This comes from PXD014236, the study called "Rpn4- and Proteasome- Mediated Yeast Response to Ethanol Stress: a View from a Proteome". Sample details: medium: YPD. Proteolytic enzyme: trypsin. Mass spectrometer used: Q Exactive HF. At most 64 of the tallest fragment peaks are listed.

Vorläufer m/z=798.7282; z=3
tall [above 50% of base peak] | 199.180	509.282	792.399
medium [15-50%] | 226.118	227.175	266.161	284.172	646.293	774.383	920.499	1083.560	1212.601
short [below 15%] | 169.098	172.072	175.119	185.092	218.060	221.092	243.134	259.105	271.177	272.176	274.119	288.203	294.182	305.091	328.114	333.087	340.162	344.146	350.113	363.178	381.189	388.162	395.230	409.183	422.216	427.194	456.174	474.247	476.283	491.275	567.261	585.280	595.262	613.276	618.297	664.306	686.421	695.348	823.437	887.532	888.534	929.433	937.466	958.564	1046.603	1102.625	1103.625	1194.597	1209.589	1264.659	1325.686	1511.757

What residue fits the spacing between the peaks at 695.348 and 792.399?
Peak-to-peak difference 97.051; matches proline (P), residue mass 97.053.

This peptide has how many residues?
Peptide length = 21 residues.

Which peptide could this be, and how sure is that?
ILDDPAGNSWIEYKPGEPQHK
Conf.: 99%
Could also be: none

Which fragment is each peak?
284.17: y_2
509.28: y_4
695.35: y_6
792.40: y_7
920.50: y_8
1083.56: y_9
1212.60: y_10
1325.69: y_11
1511.76: y_12
227.18: b_2
266.16: y_2-H2O
491.28: y_4-H2O
774.38: y_7-H2O
1194.60: y_10-H2O
199.18: a_2
169.10: internal PA
172.07: internal GN
226.12: internal PQ
243.13: internal IE
259.11: internal GNS
274.12: internal SW
328.11: internal DDP
340.16: internal PAGN
344.15: internal LDD
363.18: internal PQH
388.16: internal NSW
427.19: internal PAGNS
613.28: internal PAGNSW
646.29: internal PGEPQH

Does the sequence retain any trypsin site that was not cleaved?
It has none.

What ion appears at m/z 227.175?
That peak, m/z 227.175, is b_2: the first 2 residues (IL), charge 1+.

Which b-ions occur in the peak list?
b2.